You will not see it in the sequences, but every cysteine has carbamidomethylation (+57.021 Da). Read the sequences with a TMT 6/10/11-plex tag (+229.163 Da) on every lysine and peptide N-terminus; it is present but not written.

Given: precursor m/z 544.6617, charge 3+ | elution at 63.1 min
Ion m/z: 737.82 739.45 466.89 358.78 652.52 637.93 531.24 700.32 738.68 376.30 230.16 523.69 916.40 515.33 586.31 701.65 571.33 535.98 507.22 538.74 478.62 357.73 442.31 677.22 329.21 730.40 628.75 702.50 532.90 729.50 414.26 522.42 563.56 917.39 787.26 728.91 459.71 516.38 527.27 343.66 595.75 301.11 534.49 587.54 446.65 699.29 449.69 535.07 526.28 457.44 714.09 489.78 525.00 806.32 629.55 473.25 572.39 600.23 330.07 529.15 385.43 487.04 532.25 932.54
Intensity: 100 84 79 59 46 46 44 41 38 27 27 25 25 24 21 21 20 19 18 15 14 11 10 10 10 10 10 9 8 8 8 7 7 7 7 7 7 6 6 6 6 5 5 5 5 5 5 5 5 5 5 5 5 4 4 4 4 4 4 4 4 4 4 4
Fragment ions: {"b1": 329.21, "y4^2": 358.78, "y1": 376.30, "b2": 442.31, "y6^2": 466.89, "b7^2 or y2-NH3": 515.33, "y7^2": 531.24, "precursor-H2O^3": 538.74, "b3": 571.33, "b3 13C": 572.39, "y3-NH3": 586.31, "y8^2": 595.75, "b9^2": 628.75, "y9^2": 652.52, "b4": 700.32, "b6": 916.40, "b6 13C": 917.39, "y6": 932.54}
Candidate sequences:
* VLEESELARK	99%
Theoretical neutral mass: 1630.9660 Da
Mass error: -1.6 ppm
Intensity explained: 43%
Bond coverage: 6 of 9
Taxon: Mus musculus
Neutral mass: 1630.963 Da
Order taken from the database: S5-E6, L7-R9

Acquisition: The sample material stems from Mus musculus. Conditions of this sample: strain: C57BL/6J background; material: hippocampus; time: postnatal day 20; extract: total proteome (phospho-enrichment flow-through), high-pH reversed-phase fraction; tmt mix: 5 control and 5 Ndr1/2 double knockout hippocampi; fraction: high-pH fraction 4. Proteins were subjected to digestion with trypsin. Spectra were recorded on Orbitrap Eclipse using CID fragmentation. Fragment tolerance: 0.5 m/z.